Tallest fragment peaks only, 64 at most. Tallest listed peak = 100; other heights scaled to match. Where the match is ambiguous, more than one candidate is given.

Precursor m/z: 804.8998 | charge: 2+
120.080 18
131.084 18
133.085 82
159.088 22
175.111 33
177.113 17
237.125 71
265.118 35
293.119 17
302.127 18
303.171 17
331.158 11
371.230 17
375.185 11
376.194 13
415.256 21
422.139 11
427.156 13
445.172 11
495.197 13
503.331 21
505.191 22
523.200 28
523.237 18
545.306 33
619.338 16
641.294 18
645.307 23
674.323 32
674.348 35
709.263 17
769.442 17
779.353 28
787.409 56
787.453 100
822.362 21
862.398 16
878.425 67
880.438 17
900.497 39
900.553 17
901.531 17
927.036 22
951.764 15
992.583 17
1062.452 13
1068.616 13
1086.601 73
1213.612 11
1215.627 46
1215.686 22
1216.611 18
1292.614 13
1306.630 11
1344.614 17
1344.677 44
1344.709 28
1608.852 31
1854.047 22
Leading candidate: TYEEWLLEELQR, high
Matched intensity: 28% | Backbone bonds with an ion: 7 of 11 | Observed mass: 1607.785 Da | Order taken from the database: T1-Y2, W5-L6, E9-L10, Q11-R12
Annotation: 1086.601 (y8); 237.125 (a2); 1215.627 (y9); 1344.677 (y10); 265.118 (b2); 674.348 (y5); 545.306 (y4); 523.200 (b4); 505.191 (b4-18); 822.362 (b6); 1306.630 (b10); 445.172 (internal EEW)

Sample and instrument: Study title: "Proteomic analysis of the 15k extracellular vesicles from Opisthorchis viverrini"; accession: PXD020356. The biological material was derived from Opisthorchis viverrini. 15k EVs trypsin-shaved for surface peptides; sonicated to release cargo; pellet solubilised in Triton X-100/SDS for membrane proteins; SDS-PAGE in-gel digestion; Zip-Tip desalting; nanoLC C18 3-40% acetonitrile gradient; TripleTOF 6600 positive-mode IDA. Sample details: material: extracellular vesicles pelleting at 15,000 g (microvesicles); extract: EV cargo (luminal) proteins. For digestion, trypsin was used. Data acquired on TripleTOF 6600.